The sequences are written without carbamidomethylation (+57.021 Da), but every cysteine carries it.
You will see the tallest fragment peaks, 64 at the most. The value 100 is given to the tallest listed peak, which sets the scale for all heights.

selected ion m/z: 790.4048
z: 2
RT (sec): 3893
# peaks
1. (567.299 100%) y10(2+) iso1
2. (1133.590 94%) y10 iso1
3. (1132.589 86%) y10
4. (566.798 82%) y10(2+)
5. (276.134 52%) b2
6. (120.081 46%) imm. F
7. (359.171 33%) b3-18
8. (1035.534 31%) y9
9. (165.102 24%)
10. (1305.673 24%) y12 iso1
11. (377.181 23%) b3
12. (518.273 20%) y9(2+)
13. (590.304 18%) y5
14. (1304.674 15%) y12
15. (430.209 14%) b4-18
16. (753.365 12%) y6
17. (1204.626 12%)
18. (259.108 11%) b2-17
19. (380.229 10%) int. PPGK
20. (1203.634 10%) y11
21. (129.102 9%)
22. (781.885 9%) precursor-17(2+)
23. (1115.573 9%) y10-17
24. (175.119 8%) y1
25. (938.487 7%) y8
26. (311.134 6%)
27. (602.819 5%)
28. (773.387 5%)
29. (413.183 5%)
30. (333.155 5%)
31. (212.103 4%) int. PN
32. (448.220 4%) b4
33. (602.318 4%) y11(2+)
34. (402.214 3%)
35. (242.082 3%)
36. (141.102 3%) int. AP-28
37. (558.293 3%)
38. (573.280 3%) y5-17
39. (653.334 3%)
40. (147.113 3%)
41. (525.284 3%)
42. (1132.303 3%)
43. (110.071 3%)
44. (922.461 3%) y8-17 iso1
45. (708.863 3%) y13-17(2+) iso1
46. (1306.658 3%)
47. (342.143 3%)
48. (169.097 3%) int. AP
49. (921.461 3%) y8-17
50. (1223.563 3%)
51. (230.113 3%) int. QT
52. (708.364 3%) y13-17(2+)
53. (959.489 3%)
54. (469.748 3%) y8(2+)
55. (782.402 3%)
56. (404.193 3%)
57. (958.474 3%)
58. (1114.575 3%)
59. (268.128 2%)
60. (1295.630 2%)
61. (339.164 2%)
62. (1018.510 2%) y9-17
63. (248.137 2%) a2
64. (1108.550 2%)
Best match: FQTAPPGKYPNGFR
Confidence in the match: high
Modified residues: none
Chemical formula: C74H106N20O19
Calculated mass: 1578.7943 Da
Mass error: +0.5 ppm
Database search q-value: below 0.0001
Precursor neutral mass: 1578.795 Da
Order not fixed by the main ion series: F1-Q2, G7-K8, P10-F13

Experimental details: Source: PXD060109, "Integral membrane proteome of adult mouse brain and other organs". Biological source: Mus musculus. Conditions of this sample: genotype: wild type; material: heart; extract: integral membrane fraction (carbonate-extracted); time: adult. The peptides result from digestion with trypsin.